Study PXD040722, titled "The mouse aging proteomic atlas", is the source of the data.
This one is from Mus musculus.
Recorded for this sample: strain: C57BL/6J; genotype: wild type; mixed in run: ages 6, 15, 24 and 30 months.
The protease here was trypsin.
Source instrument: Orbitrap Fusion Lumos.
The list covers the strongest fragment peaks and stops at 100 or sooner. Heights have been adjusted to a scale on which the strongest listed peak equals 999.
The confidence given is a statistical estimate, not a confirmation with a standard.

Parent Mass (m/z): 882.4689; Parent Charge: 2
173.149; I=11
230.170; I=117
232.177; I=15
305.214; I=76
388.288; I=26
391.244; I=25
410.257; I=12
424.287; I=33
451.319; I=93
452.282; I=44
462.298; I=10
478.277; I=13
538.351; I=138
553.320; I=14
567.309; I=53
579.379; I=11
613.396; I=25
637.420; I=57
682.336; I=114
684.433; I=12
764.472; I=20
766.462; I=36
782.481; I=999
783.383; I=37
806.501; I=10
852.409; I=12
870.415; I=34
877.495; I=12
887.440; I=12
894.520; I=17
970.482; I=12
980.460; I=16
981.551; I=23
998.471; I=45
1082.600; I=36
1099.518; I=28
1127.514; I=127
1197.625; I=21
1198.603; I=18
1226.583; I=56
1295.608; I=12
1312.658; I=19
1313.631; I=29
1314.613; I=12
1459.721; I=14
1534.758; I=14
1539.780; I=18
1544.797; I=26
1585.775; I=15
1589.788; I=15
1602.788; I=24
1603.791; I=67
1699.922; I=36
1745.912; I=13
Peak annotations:
451.319	y1 +K(+304.21)
538.351	y2 +S
637.420	y3 +V
766.462	y4 +E
894.520	y5 +Q
981.551	y6 +S
1082.600	y7 +T
1197.625	y8 +D
1312.658	y9 +D
452.282	b1 +(+304.21)-F
567.309	b2 +D
682.336	b3 +D
783.383	b4 +T
870.415	b5 +S
998.471	b6 +Q
1127.514	b7 +E
1226.583	b8 +V
877.495	y5-NH3
852.409	b5-H2O
980.460	b6-H2O
1295.608	b9-H2O
424.287	a1
970.482	a6
1099.518	a7
305.214	whole tag
Call: (+304.21)-FDDTSQEVSK(+304.21)
Confidence in the match: firm, 99%
PTMs: a TMTpro tag on the N-terminus and a TMTpro tag on K10; Chemical formula: C64[13C]14H124N14[15N]4O27; Theoretical neutral mass: 1762.9234 Da; From protein: Uveal autoantigen with coiled-coil domains and ankyrin repeats (Uaca, Q8CGB3)